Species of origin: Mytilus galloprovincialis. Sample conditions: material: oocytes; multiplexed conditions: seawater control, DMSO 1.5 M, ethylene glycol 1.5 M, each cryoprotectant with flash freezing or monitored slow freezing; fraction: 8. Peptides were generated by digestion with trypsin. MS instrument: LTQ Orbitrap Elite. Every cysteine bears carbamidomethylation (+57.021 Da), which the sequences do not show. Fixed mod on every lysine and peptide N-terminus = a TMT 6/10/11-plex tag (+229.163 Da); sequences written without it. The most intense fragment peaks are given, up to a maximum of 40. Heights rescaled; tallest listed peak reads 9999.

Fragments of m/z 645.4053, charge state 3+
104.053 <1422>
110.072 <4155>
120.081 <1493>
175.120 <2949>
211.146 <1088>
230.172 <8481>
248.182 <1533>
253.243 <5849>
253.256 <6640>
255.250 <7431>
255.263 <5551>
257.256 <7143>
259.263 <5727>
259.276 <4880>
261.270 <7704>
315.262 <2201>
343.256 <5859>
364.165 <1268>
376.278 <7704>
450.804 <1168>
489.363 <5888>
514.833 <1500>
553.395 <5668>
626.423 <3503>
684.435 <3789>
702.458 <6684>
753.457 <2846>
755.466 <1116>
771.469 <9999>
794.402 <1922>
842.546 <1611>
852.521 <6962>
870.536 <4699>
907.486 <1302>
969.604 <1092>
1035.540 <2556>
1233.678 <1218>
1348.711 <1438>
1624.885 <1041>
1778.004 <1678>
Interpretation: LPLMSVVIPEHIK (confident)
Modifications: only the fixed ones | Calculated mass: 1933.1840 Da | Mass error: +5.2 ppm | Share of listed intensity explained: 51% | Backbone bonds with an ion: 11 of 12 | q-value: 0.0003 | Protein: DUF229 domain containing protein (MGAL_10B013586, A0A8B6CPQ7) | Position in protein: 431-443 | Residues the ladder does not order: P2-L3
Fragment ions: 376.278 (y1), 489.363 (y2), 626.423 (y3), 755.466 (y4), 852.521 (y5), 343.256 (b1), 553.395 (b3), 684.435 (b4), 771.469 (b5), 870.536 (b6), 969.604 (b7), 753.457 (b5-H2O), 315.262 (a1), 842.546 (a6), 211.146 (int PL), 364.165 (int PEH), 104.053 (imm. M), 110.072 (imm. H), 230.172 (whole tag)
Another precursor seems to contribute: KDVVQIFNNMLR, charge 3, m/z 645.72; its peaks: 175.120 (y1), 702.458 (b2), 794.402 (y6), 907.486 (y7), 1035.540 (y8), 1233.678 (y10), 1348.711 (y11)